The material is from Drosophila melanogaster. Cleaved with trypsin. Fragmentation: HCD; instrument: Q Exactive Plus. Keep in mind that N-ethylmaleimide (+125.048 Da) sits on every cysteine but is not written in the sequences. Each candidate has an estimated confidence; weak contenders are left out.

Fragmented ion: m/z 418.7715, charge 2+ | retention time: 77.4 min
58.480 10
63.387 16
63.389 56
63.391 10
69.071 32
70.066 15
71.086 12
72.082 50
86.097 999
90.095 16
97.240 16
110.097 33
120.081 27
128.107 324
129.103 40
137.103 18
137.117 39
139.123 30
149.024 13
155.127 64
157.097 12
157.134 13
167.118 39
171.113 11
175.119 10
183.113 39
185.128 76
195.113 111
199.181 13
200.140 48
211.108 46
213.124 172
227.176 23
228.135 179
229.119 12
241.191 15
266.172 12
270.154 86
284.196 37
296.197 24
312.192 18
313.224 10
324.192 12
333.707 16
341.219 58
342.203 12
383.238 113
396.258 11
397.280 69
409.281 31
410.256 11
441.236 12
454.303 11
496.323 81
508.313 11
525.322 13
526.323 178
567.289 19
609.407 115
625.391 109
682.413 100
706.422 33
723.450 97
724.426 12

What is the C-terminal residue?
Lysine [K].

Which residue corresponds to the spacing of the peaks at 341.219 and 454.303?
The observed gap, 113.084, agrees with the residue mass of leucine or isoleucine (L/I), 113.084.

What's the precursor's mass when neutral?
It comes to 835.528 Da, via (m/z − 1.00728) × 2.

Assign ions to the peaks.
- 155.127: y1 +K(+8.01)
- 270.154: y2 +D
- 383.238: y3 +L
- 496.323: y4 +L
- 609.407: y5 +L
- 723.450: y6 +N
- 228.135: b2 +IN
- 341.219: b3 +L
- 454.303: b4 +L
- 682.413: b6 +LD
- 137.117: y1-H2O
- 706.422: y6-NH3
- 211.108: b2-NH3
- 324.192: b3-NH3
- 200.140: a2
- 313.224: a3
- 410.256: precursor-NH3²⁺
- 199.181: LL-CO internal
- 227.176: LL internal
- 229.119: LD internal
- 342.203: LLD internal
- 86.097: imm. L/I

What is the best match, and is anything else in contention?
INLLLDK(+8.01)
Conf.: very strong

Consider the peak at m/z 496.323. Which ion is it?
Assignment for m/z 496.323: y4, i.e. the last 4 residues (LLDK), charge 1+.

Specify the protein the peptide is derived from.
Probable methylcrotonoyl-CoA carboxylase beta chain, mitochondrial (Mccc2, Q9V9A7), residues 86 to 92; number of other genes with the same peptide: 2.

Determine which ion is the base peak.
m/z 86.097: imm. L/I, the immonium ion of leucine or isoleucine.

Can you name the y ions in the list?
y1, y2, y3, y4, y5 and y6.